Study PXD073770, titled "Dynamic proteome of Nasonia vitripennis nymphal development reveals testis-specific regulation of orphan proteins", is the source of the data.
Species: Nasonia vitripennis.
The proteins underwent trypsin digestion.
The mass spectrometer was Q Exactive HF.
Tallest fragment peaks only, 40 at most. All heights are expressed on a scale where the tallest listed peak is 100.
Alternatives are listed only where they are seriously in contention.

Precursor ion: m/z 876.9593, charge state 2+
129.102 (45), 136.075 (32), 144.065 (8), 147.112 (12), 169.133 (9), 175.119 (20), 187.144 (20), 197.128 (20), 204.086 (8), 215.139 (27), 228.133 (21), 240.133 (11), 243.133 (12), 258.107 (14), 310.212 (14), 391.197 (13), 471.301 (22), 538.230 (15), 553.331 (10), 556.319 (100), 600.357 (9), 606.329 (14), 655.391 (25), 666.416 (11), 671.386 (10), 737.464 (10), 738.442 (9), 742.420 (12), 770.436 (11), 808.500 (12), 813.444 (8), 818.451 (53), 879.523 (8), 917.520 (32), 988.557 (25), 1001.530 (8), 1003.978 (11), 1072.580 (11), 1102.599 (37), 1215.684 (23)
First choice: LNYM(ox)LNAVYVPGINR 0.99
PTMs: oxidation on M4; Elemental formula: C79H125N21O22S; Theoretical neutral mass: 1751.9029 Da; Precursor error: +0.7 ppm; Intensity explained: 55%; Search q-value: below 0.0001; Protein: Peptidase A1 domain-containing protein (100116333, A0A7M7G666); Location: 290-304; Organism: Nasonia vitripennis; Measured neutral mass: 1751.904 Da
Marked peaks: 556.319 is y5+ | 818.451 is y7+ | 1102.599 is y10+ | 917.520 is y8+ | 136.075 is imm(Y) | 655.391 is y6+ | 988.557 is y9+ | 1215.684 is y11+ | 228.133 is b2+ | 175.119 is y1+ | 197.128 is internal-VP | 538.230 is b4+ | 391.197 is b3+ | 169.133 is internal-VP-CO